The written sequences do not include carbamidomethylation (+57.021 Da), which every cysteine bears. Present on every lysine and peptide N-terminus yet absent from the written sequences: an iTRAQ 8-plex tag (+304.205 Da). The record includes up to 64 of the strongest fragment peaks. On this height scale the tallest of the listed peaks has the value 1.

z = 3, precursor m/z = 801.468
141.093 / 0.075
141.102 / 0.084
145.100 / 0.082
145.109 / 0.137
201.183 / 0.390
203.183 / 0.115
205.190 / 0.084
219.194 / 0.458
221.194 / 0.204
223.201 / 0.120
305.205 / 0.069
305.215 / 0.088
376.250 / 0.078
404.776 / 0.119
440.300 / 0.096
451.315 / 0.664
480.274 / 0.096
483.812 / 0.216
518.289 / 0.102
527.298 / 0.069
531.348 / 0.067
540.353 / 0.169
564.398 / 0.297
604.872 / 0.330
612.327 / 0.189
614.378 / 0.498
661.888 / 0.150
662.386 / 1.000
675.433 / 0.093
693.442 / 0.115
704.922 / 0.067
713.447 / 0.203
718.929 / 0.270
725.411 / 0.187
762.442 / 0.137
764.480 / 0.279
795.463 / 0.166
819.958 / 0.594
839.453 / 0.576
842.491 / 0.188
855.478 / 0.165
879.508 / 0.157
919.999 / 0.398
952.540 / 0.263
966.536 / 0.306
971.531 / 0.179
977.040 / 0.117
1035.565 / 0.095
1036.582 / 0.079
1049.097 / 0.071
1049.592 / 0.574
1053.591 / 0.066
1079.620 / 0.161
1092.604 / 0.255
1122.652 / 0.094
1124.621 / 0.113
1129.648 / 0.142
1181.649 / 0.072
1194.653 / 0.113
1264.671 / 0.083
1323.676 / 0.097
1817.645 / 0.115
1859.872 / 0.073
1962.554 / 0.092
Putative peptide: AKASIEDLSDAELK (almost certain, 99%)
Modified residues: only the fixed ones | Calculated monoisotopic mass: 2401.3832 Da | Order not shown by the fragments: none
Fragment matches: y1 451.315, y2 564.398, y3 693.442, y4 764.480, y5 879.508, y6 966.536, y7 1079.620, y8 1194.653, y9 1323.676, b1 376.250, b2^2+ 404.776, b3^2+ 440.300, b4^2+ 483.812, b5^2+ 540.353, b6^2+ 604.872, b7^2+ 662.386, b8^2+ 718.929, b9^2+ 762.442, b10^2+ 819.958, b11^2+ 855.478, b12^2+ 919.999, y3-18 675.433, b5-18^2+ 531.348, precursor-18^3+ 795.463, cleaved tag 305.215

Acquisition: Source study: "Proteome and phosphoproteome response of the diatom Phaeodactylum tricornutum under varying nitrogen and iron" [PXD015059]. Derived from Phaeodactylum tricornutum. The spectra were recorded on LTQ Orbitrap Velos.